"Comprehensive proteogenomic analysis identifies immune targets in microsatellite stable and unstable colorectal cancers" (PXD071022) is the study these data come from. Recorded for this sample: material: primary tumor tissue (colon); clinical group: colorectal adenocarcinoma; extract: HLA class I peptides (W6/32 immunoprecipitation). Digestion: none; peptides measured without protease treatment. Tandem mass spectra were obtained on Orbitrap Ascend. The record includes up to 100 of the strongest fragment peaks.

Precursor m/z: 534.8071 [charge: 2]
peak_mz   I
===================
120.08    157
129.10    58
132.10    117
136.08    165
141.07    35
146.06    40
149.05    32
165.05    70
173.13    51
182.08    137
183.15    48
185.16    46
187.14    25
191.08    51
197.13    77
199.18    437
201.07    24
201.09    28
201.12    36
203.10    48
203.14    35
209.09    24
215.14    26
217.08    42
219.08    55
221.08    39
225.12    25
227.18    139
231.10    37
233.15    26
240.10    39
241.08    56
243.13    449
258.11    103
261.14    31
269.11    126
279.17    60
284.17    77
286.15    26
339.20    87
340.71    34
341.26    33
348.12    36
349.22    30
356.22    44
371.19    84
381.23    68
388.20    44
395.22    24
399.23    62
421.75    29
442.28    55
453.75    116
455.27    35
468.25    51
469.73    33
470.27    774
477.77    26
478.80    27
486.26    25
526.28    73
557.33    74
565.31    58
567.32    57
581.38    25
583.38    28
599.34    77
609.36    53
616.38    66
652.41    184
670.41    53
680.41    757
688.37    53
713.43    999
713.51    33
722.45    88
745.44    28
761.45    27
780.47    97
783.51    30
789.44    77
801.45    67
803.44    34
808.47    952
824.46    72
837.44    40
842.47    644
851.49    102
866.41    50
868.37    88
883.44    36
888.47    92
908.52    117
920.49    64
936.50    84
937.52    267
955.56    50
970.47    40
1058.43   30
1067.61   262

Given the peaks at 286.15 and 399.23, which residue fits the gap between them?
The interval measures 113.08 and matches leucine or isoleucine (L/I), residue mass 113.08.

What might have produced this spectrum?
RELAPLQEL
Est. probability: 99%

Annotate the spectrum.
[(132.10, "y1"), (261.14, "y2"), (599.34, "y5"), (286.15, "b2"), (399.23, "b3"), (470.27, "b4"), (567.32, "b5"), (284.17, "b5(2+)"), (680.41, "b6"), (340.71, "b6(2+)"), (808.47, "b7"), (243.13, "y2-H2O"), (371.19, "y3-H2O"), (381.23, "b3-H2O"), (920.49, "b8-NH3"), (442.28, "a4"), (652.41, "a6"), (780.47, "a7"), (339.20, "internal-PLQ"), (468.25, "internal-PLQE")]